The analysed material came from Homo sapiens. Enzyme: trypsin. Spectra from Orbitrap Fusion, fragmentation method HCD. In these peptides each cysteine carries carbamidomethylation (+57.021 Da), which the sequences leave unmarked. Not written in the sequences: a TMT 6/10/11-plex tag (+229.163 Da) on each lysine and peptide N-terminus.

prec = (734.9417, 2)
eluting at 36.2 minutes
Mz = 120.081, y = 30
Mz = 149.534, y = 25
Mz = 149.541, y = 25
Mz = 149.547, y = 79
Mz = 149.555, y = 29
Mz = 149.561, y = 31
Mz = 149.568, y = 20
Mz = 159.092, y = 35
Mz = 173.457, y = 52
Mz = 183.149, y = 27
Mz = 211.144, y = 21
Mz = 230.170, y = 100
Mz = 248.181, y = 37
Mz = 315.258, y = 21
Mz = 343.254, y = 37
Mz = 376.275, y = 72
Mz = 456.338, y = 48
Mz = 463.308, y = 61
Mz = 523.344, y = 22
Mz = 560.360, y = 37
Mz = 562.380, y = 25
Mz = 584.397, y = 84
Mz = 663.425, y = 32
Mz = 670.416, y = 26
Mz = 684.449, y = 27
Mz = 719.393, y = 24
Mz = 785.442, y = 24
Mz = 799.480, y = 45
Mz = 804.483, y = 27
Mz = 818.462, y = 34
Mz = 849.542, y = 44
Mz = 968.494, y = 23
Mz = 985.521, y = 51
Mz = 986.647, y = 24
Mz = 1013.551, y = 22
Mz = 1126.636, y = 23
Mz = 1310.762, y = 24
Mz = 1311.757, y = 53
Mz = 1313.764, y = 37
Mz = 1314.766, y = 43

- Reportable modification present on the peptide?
  No.

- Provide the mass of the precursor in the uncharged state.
  1467.869 Da, the result of (m/z minus 1.00728) times 2.

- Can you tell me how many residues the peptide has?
  8 residues long.

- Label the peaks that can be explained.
  120.081,imm. F
230.170,intact tag
315.258,a1
343.254,b1
376.275,y1
456.338,b2
523.344,y2
670.416,y3
684.449,b4
785.442,y4
799.480,b5
1013.551,y6
1126.636,y7

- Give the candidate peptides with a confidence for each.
  LLLDDFFK
Certainty: secure, 99%

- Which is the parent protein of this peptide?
  6-phosphogluconate dehydrogenase, decarboxylating (PGD, P52209), residues 389 to 396.

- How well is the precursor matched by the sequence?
  Using the theoretical m/z of 734.9444, one obtains an error of -3.7 ppm.

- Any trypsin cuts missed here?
  No, none.